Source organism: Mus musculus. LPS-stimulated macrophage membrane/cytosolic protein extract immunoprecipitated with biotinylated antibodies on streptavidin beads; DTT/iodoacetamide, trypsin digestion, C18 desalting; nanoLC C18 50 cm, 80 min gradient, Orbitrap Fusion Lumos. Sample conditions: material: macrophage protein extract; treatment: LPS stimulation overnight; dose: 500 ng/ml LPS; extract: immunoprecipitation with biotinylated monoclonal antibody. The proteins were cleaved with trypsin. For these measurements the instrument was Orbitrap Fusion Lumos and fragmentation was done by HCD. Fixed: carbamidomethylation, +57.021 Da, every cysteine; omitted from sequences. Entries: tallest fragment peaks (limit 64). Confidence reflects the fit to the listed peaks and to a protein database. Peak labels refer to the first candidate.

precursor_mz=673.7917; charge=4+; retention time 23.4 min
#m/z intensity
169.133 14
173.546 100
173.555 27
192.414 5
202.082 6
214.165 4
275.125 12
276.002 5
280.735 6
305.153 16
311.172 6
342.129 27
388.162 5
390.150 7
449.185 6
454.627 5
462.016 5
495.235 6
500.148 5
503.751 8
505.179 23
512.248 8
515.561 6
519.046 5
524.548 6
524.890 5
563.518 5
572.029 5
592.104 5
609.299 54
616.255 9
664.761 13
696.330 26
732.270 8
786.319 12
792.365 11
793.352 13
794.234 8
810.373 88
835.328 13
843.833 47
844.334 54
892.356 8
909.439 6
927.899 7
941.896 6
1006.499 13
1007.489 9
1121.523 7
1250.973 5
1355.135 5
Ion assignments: 512.248 = y(4), 609.299 = y(5), 305.153 = y(5)++, 696.330 = y(6), 810.373 = y(7), 909.439 = y(8), 1006.499 = y(9), 503.751 = y(9)++, 1121.523 = y(10), 275.125 = b(2), 390.150 = b(3), 505.179 = b(4), 616.255 = b(10)++, 449.185 = b(11)+++, 786.319 = b(13)++, 524.548 = b(13)+++, 843.833 = b(14)++, 892.356 = b(15)++, 941.896 = b(16)++, 792.365 = y(7)-H2O, 793.352 = y(7)-NH3, 495.235 = y(9)-NH3++, 664.761 = b(11)-NH3++, 835.328 = b(14)-NH3++, 202.082 = NS internal, 311.172 = PVN internal, 342.129 = DPE internal, 844.334 = b(14)++ iso1
Proposed sequence: HHDDPEKEQDNPEDPVNSPYSSR - confident
Modifications: none; Monoisotopic mass: 2691.1433 Da; Mass error: -2.1 ppm; Share of listed intensity explained: 67%; Cleavages seen: 12 of 22; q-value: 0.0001